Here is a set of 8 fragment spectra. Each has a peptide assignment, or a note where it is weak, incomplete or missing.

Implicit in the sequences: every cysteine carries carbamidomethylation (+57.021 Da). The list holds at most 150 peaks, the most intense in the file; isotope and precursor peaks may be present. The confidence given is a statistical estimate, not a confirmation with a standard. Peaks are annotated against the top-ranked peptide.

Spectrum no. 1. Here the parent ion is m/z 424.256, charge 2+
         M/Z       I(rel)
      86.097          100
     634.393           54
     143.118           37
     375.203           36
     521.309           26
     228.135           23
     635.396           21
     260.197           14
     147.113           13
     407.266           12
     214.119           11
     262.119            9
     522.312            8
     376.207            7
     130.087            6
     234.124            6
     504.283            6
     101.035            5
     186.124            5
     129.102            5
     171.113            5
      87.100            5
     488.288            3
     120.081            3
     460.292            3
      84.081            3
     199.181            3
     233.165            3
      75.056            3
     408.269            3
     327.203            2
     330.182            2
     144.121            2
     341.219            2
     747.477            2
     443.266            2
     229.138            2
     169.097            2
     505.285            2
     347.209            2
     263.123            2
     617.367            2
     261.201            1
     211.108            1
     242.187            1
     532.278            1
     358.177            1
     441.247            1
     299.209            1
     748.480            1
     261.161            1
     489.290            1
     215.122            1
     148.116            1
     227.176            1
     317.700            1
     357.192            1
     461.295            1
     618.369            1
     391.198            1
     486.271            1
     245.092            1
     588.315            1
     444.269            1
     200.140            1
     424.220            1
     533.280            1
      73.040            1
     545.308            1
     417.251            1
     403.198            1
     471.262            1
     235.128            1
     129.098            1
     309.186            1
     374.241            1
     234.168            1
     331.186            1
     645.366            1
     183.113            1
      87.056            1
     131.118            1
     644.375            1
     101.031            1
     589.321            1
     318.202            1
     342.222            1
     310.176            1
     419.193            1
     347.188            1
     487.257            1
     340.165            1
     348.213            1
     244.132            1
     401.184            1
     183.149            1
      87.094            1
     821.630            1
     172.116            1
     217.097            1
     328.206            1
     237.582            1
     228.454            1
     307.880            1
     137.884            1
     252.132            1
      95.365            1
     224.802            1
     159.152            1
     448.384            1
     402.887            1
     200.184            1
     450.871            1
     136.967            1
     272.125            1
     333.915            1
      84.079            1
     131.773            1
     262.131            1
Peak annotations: 147.113: y1; 260.197: y2; 407.266: y3; 521.309: y4; 261.161: y4++; 634.393: y5; 317.700: y5++; 747.477: y6; 374.241: y6++; 129.102: y1-H2O; 130.087: y1-NH3; 242.187: y2-H2O; 504.283: y4-NH3; 617.367: y5-NH3; 309.186: y5-NH3++; 199.181: internal-II-CO; 200.140: internal-IN-CO; 227.176: internal-II; 228.135: internal-IN; 234.124: internal-NF-CO; 262.119: internal-NF; 341.219: internal-IIN; 375.203: internal-INF; 488.288: internal-IINF; 84.081: immonium K-NH3; 86.097: immonium L/I; 87.056: immonium N; 120.081: immonium F; 87.100: immonium L/I isotope; 148.116: y1 isotope; 200.184: internal-II-CO isotope; 229.138: internal-IN isotope; 235.128: internal-NF-CO isotope; 261.201: y2 isotope; 263.123: internal-NF isotope; 318.202: y5++ isotope; 342.222: internal-IIN isotope; 376.207: internal-INF isotope; 408.269: y3 isotope; 489.290: internal-IINF isotope; 505.285: y4-NH3 isotope; 522.312: y4 isotope; 618.369: y5-NH3 isotope; 635.396: y5 isotope; 748.480: y6 isotope
Plausible peptides:
1) [Acetyl]-GIINFIK as its M+1 isotope, probability 0.90
Mods: acetylation on the N-terminus | Theoretical neutral mass: 845.5011 Da | Observed mass: 846.497 Da (M+1 peak)

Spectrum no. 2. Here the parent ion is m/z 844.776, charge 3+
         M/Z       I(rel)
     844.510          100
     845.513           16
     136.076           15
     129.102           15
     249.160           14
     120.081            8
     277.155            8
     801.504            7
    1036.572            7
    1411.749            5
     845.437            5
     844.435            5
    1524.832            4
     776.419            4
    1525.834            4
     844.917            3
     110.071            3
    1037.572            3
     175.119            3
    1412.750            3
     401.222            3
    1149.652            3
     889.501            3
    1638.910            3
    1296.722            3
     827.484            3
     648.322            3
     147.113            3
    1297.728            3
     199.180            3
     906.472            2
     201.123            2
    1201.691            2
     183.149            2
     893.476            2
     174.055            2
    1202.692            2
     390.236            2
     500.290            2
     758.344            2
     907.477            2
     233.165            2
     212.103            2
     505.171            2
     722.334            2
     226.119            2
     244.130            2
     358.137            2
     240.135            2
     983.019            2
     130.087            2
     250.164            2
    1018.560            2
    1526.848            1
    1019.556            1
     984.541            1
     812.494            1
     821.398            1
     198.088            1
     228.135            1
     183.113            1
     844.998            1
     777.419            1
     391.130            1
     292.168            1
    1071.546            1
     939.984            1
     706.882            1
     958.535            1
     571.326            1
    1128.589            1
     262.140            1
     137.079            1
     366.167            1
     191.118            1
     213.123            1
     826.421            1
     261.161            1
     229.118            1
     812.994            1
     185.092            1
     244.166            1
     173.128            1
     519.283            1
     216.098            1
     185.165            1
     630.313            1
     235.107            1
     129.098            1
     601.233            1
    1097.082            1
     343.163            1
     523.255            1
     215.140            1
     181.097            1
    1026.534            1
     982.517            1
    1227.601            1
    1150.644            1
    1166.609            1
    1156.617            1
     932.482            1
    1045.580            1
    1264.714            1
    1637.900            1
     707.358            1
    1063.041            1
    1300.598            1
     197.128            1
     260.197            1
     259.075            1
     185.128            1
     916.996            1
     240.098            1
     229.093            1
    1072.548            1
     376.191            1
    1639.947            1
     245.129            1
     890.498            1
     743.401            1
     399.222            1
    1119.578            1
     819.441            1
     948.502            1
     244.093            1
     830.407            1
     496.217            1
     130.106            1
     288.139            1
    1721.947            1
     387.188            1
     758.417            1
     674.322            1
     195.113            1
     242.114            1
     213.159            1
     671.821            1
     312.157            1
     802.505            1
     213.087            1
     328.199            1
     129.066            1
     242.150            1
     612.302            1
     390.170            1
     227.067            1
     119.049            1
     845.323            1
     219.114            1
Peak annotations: 147.113: y1; 262.140: y2; 519.283: y4; 648.322: y5; 776.419: y6; 889.501: y7; 1036.572: y8; 1149.652: y9; 1296.722: y10; 1411.749: y11; 1524.832: y12; 277.155: b2; 390.236: b3; 1071.546: b17++; 129.102: y1-H2O; 130.087: y1-NH3; 244.130: y2-H2O; 630.313: y5-H2O; 1018.560: y8-H2O; 948.502: y15-NH3++; 1119.578: y18-NH3++; 830.407: b7-CH4SO; 1063.041: b17-NH3++; 249.160: a2; 844.435: prec+++; 201.123: internal-LD-CO; 216.098: internal-DQ-CO; 228.135: internal-LN; 229.118: internal-LD; 233.165: internal-FI-CO; 244.093: internal-DQ; 261.161: internal-FI; 343.163: internal-LND; 358.137: internal-NDQ; 376.191: internal-LDF; 387.188: internal-KEE; 391.130: internal-DQM[Oxidation]; 505.171: internal-NDQM[Oxidation]; 523.255: internal-DFIF; 120.081: immonium F; 136.076: immonium Y; 130.106: y1-H2O isotope; 137.079: immonium Y isotope; 250.164: a2 isotope; 777.419: y6 isotope; 890.498: y7 isotope; 1019.556: y8-H2O isotope; 1037.572: y8 isotope; 1150.644: y9 isotope; 1297.728: y10 isotope; 1412.750: y11 isotope; 1525.834: y12 isotope; 1526.848: y12 2nd isotope
Plausible peptides:
1) IYLNDQM[Oxidation]ILDFIFLKEEKDK as its M+1 isotope, probability 0.98
Mods: oxidation on M7 | Theoretical neutral mass: 2530.3029 Da | Observed mass: 2531.306 Da (M+1 peak)

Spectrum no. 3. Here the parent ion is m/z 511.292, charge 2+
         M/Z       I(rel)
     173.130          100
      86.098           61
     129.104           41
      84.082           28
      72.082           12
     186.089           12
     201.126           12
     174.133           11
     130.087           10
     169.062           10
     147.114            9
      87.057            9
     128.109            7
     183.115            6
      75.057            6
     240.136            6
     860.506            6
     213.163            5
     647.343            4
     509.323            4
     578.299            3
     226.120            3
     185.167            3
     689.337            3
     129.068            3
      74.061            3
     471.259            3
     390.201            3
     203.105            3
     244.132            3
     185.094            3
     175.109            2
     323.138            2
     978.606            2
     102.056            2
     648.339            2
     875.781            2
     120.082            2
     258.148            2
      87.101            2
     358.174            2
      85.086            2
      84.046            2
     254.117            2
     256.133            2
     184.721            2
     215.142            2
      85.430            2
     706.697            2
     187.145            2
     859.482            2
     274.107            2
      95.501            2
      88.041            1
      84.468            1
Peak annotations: 147.114: y1; 244.132: b2; 358.174: b3; 471.259: b4; 129.104: y1-H2O; 130.087: y1-NH3; 226.120: b2-H2O; 84.046: immonium Q-NH3; 84.082: immonium K-NH3; 86.098: immonium L/I; 87.057: immonium N; 85.086: immonium K-NH3 isotope; 87.101: immonium L/I isotope
Plausible peptides:
1) KN[Deamidated]NLIQYK, probability 0.85
2) KNN[Deamidated]LIQYK, probability 0.15
The peaks do not settle the modification site.
Mods: deamidation on N2 | Theoretical neutral mass: 1020.5604 Da | Observed mass: 1020.569 Da

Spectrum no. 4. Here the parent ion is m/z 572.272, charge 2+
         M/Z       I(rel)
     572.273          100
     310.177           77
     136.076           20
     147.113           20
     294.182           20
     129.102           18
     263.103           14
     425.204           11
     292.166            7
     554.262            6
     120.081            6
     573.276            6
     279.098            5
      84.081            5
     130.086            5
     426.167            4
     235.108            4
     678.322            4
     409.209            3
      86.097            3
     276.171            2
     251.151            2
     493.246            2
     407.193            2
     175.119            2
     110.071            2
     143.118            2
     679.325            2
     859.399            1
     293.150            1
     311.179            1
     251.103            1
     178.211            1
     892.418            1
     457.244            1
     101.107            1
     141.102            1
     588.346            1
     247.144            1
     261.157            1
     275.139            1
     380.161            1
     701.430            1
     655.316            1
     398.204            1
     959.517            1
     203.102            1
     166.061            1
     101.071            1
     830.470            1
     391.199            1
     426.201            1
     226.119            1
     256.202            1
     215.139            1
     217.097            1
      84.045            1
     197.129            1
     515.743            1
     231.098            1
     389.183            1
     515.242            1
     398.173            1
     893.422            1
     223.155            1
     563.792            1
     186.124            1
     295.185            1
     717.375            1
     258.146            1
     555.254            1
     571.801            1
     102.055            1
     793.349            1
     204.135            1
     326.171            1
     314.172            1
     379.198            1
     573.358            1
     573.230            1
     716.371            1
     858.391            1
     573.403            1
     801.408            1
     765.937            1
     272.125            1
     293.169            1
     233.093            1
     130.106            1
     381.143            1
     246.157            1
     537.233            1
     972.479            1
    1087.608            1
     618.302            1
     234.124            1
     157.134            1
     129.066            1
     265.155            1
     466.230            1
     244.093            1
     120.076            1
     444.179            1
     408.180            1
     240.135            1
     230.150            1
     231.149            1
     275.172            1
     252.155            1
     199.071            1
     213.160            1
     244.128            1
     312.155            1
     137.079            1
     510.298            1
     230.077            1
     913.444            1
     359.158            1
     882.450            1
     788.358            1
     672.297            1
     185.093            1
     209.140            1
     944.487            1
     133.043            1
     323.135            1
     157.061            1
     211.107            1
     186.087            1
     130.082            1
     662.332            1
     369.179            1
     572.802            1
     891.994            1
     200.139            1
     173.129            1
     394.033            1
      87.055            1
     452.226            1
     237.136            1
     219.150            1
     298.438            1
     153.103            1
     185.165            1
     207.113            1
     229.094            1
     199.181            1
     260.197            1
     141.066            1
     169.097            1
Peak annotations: 147.113: y1; 294.182: y2; 409.209: y3; 859.399: y7; 972.479: y8; 129.102: y1-H2O; 130.086: y1-NH3; 276.171: y2-H2O; 391.199: y3-H2O; 555.254: y4-NH3; 554.262: b5-NH3; 426.167: internal-YN[Deamidated]F; 84.045: immonium E-H2O; 84.081: immonium K-NH3; 86.097: immonium L/I; 101.071: immonium Q; 101.107: immonium K; 102.055: immonium E; 120.081: immonium F; 136.076: immonium Y; 130.106: y1-H2O isotope; 137.079: immonium Y isotope; 295.185: y2 isotope
Plausible peptides:
1) [Acetyl]-QIESAYN[Deamidated]FK as its M+1 isotope, probability 0.98
Mods: acetylation on the N-terminus and deamidation on N7 | Theoretical neutral mass: 1141.5292 Da | Observed mass: 1142.529 Da (M+1 peak)

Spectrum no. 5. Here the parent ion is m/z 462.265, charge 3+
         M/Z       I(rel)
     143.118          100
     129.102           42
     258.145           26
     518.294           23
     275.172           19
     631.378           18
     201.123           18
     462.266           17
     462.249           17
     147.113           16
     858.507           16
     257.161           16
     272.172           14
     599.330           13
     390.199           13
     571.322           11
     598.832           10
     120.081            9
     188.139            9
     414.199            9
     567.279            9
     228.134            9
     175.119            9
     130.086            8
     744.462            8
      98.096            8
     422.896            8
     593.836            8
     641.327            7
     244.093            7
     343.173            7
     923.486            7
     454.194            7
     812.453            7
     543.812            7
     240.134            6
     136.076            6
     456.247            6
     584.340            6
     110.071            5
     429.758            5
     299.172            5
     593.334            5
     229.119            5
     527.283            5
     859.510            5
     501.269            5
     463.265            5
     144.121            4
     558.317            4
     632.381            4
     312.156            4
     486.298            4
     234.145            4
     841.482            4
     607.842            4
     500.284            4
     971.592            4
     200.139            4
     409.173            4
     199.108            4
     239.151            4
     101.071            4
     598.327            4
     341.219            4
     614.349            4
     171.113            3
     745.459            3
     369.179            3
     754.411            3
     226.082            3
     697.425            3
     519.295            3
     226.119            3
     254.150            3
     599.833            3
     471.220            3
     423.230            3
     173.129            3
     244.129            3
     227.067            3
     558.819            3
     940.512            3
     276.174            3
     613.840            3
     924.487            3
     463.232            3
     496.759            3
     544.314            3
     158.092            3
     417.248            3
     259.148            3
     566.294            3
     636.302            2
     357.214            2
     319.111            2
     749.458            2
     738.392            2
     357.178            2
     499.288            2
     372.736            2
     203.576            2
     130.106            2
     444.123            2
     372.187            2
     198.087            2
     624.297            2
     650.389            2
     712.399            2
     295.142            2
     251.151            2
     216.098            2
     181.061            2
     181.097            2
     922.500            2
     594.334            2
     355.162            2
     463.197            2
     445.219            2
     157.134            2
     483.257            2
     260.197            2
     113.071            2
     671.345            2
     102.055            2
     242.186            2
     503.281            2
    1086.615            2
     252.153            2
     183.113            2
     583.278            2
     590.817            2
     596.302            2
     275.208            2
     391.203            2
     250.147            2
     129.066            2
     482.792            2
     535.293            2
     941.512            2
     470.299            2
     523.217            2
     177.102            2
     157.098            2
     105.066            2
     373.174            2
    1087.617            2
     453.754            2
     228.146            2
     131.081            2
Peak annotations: 147.113: y1; 131.081: y2++; 390.199: y3; 518.294: y4; 631.378: y5; 744.462: y6; 372.736: y6++; 858.507: y7; 429.758: y7++; 129.102: y1-H2O; 130.086: y1-NH3; 244.129: y2-NH3; 372.187: y3-H2O; 373.174: y3-NH3; 500.284: y4-H2O; 501.269: y4-NH3; 614.349: y5-NH3; 841.482: y7-NH3; 101.071: immonium Q; 102.055: immonium E; 130.106: y1-H2O isotope; 391.203: y3 isotope; 519.295: y4 isotope; 632.381: y5 isotope; 745.459: y6 isotope; 859.510: y7 isotope
Plausible peptides:
1) [Acetyl]-ILQENILKENK as its M+1 isotope, probability 0.85
2) [Acetyl]-ILQ[Deamidated]ENILKENK, probability 0.05
The 1 Da shift has two readings: isotope or deamidation.
Mods: acetylation on the N-terminus | Theoretical neutral mass: 1382.7769 Da | Observed mass: 1383.773 Da (M+1 peak)

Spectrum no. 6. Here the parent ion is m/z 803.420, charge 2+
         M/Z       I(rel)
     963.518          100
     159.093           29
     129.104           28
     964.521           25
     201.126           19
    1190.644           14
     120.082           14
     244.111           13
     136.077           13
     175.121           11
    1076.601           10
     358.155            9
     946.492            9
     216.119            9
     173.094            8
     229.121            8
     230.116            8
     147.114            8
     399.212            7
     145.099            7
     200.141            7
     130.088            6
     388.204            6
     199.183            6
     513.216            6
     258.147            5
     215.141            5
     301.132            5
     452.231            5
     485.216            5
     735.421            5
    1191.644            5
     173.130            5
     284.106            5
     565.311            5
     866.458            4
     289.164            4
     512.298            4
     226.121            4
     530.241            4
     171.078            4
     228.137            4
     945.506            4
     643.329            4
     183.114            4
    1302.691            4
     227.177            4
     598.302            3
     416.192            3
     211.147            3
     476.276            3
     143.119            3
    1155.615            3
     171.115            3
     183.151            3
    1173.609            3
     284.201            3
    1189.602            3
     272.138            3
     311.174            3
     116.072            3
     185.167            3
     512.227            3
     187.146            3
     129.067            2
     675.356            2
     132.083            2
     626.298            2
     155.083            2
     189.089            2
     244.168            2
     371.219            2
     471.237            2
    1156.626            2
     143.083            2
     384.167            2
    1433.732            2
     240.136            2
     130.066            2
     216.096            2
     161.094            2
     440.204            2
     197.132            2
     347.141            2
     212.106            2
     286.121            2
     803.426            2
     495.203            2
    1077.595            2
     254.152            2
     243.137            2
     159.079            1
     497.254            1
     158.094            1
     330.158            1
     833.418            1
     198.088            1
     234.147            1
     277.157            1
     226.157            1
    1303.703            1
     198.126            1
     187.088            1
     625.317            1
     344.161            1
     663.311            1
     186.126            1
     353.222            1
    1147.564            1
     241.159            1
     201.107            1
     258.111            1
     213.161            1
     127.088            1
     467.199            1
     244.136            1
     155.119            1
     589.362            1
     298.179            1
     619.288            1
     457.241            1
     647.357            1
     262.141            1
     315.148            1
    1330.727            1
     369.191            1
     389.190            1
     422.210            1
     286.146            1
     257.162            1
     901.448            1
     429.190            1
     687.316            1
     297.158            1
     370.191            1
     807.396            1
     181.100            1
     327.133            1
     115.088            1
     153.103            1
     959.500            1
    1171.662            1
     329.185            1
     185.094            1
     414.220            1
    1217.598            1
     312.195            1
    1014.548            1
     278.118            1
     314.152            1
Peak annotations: no ion series assigned
Plausible peptides: unassigned
Observed mass: 1604.825 Da

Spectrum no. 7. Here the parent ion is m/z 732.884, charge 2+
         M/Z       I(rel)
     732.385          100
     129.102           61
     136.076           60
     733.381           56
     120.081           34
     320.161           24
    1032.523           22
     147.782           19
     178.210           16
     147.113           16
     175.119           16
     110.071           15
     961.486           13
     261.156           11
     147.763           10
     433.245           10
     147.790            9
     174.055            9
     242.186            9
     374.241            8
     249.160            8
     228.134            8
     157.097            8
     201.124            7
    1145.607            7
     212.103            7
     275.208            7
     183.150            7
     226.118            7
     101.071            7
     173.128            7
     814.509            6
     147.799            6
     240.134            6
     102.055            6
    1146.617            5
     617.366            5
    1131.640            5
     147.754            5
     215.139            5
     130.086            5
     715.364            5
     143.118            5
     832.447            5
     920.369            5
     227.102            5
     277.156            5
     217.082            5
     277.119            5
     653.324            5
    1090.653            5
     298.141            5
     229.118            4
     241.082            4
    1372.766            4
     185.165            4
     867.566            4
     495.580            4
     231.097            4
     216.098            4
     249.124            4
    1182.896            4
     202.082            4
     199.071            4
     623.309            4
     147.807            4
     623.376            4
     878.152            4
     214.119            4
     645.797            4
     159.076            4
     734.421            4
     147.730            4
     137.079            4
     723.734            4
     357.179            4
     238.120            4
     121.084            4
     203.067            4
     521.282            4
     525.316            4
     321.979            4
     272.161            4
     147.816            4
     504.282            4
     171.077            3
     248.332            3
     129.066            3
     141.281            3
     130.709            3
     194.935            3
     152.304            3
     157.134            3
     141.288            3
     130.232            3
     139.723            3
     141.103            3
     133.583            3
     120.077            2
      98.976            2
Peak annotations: 147.113: y1; 261.156: y2; 374.241: y3; 832.447: y7; 961.486: y8; 1032.523: y9; 1145.607: y10; 129.102: y1-H2O; 130.086: y1-NH3; 715.364: b6-H2O; 732.385: prec++; 102.055: immonium E; 136.076: immonium Y; 137.079: immonium Y isotope; 1146.617: y10 isotope
Plausible peptides:
1) [Acetyl]-LYLAETDEIINK as its M+1 isotope, probability 0.99
Mods: acetylation on the N-terminus | Theoretical neutral mass: 1462.7555 Da | Observed mass: 1463.753 Da (M+1 peak)

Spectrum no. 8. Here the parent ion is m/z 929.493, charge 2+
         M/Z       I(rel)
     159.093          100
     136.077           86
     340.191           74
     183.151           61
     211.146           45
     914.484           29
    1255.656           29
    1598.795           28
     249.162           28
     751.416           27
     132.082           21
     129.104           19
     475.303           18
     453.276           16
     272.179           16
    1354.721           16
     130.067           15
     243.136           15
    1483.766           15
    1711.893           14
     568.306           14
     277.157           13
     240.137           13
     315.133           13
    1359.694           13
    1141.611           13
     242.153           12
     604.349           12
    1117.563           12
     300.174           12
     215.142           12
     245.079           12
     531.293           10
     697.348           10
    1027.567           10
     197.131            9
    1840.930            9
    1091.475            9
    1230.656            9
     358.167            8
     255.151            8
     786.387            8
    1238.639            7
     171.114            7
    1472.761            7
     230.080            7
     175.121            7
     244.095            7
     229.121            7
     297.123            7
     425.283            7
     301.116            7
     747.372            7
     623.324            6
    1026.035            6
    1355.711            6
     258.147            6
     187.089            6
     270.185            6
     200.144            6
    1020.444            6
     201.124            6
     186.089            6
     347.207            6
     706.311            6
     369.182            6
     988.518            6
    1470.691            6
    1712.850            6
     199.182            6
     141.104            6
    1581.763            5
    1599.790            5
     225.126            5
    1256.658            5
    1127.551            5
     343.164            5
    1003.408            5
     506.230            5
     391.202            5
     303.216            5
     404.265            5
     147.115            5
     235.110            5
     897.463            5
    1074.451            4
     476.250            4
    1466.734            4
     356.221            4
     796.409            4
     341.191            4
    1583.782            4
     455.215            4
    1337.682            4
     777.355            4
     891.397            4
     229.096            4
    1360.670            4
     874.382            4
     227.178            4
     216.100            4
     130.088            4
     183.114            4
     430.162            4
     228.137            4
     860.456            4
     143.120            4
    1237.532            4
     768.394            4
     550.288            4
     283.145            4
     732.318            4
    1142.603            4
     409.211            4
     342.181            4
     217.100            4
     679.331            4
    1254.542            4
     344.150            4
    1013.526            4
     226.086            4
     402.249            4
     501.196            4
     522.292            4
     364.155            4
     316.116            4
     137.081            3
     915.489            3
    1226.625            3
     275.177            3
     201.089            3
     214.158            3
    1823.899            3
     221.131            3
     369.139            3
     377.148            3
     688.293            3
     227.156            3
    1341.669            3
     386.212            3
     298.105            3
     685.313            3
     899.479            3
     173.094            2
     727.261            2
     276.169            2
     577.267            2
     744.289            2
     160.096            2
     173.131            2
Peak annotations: no ion series assigned
Plausible peptides: unassigned
Observed mass: 1856.971 Da

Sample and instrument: Material from Borreliella burgdorferi was analysed.